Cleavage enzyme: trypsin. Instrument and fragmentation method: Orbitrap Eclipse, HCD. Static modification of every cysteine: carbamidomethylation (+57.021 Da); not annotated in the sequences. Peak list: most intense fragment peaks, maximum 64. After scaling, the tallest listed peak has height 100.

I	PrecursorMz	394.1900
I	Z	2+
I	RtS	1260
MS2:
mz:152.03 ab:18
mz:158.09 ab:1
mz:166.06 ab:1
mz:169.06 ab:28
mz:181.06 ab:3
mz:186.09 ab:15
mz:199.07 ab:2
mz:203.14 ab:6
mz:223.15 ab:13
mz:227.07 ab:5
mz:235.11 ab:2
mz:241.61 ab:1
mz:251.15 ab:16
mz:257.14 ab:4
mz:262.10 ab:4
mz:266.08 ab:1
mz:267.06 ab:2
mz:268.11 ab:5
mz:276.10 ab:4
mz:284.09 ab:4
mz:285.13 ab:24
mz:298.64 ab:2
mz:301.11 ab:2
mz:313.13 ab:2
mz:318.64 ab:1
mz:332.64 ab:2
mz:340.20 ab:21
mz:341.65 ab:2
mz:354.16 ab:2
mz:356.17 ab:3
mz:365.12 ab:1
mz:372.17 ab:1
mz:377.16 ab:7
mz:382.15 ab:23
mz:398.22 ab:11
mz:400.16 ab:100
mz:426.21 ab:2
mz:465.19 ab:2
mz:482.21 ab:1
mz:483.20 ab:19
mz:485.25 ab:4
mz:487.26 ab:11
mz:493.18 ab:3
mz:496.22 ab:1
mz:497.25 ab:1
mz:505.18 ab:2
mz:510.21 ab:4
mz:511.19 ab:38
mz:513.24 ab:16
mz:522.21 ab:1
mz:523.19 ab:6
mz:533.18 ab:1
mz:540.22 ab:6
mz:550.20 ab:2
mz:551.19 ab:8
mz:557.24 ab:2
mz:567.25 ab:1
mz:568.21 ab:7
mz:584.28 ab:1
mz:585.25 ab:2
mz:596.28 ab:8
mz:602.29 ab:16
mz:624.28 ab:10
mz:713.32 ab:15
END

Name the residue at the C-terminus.
A, that is, alanine.

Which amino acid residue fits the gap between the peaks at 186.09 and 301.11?
Delta = 115.02; match: aspartate (D) (residue mass 115.03).

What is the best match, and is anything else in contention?
GQDFHIA
Conf.: highly likely

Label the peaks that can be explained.
- a2, 158.09
- b2-NH3, 169.06
- b2, 186.09
- y2, 203.14
- b3-NH3, 284.09
- b3, 301.11
- y3, 340.20
- int(FHI), 398.22
- int(DFH), 400.16
- y4, 487.26
- int(DFHI), 513.24
- b5-NH3, 568.21
- y5-H2O, 584.28
- y5, 602.29
- y6-NH3, 713.32